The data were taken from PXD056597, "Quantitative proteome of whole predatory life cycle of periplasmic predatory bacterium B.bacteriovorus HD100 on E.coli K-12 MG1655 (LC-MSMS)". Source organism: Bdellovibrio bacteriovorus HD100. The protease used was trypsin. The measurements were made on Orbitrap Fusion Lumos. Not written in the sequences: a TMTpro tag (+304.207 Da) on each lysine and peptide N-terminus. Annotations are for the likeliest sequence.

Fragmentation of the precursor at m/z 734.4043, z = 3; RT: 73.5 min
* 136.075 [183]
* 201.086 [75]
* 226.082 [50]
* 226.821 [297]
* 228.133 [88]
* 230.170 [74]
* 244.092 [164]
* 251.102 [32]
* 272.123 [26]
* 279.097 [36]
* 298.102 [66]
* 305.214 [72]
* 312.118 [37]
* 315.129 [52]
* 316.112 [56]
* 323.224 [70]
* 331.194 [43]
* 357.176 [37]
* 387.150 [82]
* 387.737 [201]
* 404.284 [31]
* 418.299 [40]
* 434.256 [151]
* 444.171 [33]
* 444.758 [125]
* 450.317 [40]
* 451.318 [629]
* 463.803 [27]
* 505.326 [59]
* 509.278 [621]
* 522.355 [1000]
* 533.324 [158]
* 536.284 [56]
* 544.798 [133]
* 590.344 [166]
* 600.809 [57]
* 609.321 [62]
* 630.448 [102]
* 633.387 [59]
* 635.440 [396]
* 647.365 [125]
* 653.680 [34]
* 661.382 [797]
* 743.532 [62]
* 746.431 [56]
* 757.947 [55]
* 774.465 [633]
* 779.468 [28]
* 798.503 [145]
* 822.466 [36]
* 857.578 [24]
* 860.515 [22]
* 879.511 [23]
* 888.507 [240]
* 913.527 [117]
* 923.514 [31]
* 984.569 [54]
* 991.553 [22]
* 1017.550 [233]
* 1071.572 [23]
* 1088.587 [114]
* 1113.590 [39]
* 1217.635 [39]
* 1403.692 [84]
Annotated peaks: y(1) +K (451.318), y(2) +A (522.355), y(3) +L (635.440), y(4) +Y (798.503), y(5) +D (913.527), y(6) +A (984.569), b(1) +E (434.256), b(2) +V (533.324), b(3) +G (590.344), b(4) +A (661.382), b(5) +L (774.465), b(6) +N (888.507), b(7) +E (1017.550), b(8) +A (1088.587), b(9) +E (1217.635), b(11) +AD (1403.692), a(2) (505.326), a(4) (633.387), a(6) (860.515), internal EA (201.086), internal NE-H2O (226.082), internal LN (228.133), internal NE (244.092), internal DY-CO (251.102), internal AEA (272.123), internal DY (279.097), internal EAD-H2O (298.102), internal NEA (315.129), internal EAD (316.112), internal LNE (357.176), internal AEAD (387.150), internal NEAE (444.171), imm(Y) (136.075), tag ion (305.214)
Top hit: EVGALNEAEADYLAK
Probability correct: 99%
PTMs: only the fixed ones
Elemental formula: C85[13C]14H159N19[15N]4O32
Calculated monoisotopic mass: 2200.1873 Da
Precursor error: +1.7 ppm
Species: Bdellovibrio bacteriovorus